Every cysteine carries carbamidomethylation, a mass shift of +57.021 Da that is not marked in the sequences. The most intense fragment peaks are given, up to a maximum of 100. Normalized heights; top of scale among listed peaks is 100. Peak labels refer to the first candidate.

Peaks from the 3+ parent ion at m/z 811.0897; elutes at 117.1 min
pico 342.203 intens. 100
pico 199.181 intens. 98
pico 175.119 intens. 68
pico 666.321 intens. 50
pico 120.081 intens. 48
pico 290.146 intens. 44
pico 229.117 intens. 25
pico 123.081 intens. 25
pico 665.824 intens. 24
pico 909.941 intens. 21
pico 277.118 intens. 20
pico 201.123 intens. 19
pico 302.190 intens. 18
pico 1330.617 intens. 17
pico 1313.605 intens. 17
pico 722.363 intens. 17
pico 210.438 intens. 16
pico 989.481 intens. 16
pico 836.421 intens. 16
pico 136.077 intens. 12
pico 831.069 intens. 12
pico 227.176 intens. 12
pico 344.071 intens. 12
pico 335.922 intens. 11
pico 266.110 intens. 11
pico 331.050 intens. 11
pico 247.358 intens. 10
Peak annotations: 175.12 y1, 290.15 y2, 665.82 y11^2+, 722.36 y12^2+, 836.42 y14^2+, 227.18 b2, 342.20 b3, 1313.61 y11-17, 199.18 a2, 201.12 internal ID-28, 229.12 internal ID, 277.12 internal FE, 120.08 imm F
Proposed peptide: LIDLGTFEVIPFEVPAEDRN[+0.9840]R
Assignment confidence: strong
Calculated monoisotopic mass: 2430.2431 Da
Mass error: +1.7 ppm
Explained intensity: 68%
Bonds covered: 7 of 20
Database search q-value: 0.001
Observed mass: 2430.247 Da

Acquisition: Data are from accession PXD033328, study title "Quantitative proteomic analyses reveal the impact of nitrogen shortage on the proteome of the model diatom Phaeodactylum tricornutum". The sample was sourced from Phaeodactylum tricornutum. The sample: strain: Pt1 CCMP2561; material: cells; time: 7 days. Protease for the digest: trypsin. For these measurements the instrument was Q Exactive HF and fragmentation was done by HCD.